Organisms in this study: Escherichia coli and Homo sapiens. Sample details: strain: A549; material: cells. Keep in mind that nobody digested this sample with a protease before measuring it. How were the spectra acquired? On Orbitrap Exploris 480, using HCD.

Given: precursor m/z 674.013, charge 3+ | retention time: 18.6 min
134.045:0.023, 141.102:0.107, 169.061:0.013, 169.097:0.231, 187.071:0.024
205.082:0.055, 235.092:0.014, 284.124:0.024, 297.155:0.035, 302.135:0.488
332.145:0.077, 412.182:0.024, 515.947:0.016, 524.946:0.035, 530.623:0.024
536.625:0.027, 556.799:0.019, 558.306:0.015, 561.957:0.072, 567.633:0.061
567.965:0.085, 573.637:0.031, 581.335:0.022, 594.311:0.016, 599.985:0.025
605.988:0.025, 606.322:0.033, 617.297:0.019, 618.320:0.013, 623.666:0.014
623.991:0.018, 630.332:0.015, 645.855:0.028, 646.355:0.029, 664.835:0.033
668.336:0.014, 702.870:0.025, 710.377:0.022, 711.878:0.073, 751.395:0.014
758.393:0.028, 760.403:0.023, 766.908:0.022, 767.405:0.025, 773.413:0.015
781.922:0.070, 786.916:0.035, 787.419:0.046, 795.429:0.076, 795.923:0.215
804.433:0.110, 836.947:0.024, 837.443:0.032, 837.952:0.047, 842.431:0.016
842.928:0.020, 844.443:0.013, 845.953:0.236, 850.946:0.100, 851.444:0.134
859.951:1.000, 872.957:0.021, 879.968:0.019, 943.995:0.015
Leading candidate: EGLEERPQRKAQPAQPAD
P(correct): 0.90
Mods: none
Calculated monoisotopic mass: 2019.0134 Da
Share of listed intensity explained: 63%
Cleavages seen: 7 of 17
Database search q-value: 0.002
Protein: Proteasome subunit alpha type-1 (PSMA1, P25786)
Position in protein: 234-251
Taxon: Homo sapiens
Measured neutral mass: 2019.017 Da
Stretches of unproven order: E1-G2, L3-Q12
Assignments: 134.045 = y1, 141.102 = int(PA-28), 169.061 = b2-18, 169.097 = int(PA), 187.071 = b2, 205.082 = y2, 284.124 = y3-18, 297.155 = int(AQP), 302.135 = y3, 412.182 = y4-18, 668.336 = precursor-17^3+, 702.870 = b12-18^2+, 711.878 = b12^2+, 751.395 = b13-18^2+, 760.403 = b13^2+, 786.916 = b14-18^2+, 787.419 = b14-18^2+ isotope, 795.923 = b14^2+, 850.946 = b15-18^2+, 851.444 = b15-17^2+, 859.951 = b15^2+, 943.995 = b17^2+